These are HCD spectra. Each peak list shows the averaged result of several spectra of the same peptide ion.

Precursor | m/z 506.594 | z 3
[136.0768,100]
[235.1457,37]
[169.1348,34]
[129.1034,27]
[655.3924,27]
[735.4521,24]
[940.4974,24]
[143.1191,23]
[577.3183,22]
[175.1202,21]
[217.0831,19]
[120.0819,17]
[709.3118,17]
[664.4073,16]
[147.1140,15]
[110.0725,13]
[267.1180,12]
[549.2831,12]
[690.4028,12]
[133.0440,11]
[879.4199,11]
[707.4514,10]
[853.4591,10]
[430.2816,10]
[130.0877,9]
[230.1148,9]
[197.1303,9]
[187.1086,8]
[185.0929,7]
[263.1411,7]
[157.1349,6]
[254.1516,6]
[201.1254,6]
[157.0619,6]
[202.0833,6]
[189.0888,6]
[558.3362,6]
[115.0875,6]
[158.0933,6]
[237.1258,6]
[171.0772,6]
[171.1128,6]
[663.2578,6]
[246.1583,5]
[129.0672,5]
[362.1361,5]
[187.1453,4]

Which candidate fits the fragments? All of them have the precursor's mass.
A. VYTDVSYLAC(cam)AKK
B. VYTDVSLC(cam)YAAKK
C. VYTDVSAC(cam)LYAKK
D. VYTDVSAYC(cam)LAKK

A; VYTDVSYLAC(cam)AKK. Compare the matched b and y ions: 6 for A, 4 for B, 4 for C and 4 for D.

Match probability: 99%
Fragment assignments: y1-H2O (129.1034), y1-NH3 (130.0877), imm(C(cam)) (133.0440), imm(Y) (136.0768), y1 (147.1140), a2 (235.1457), b2 (263.1411), y5 (577.3183), y6 (690.4028), y7 (853.4591), y8 (940.4974)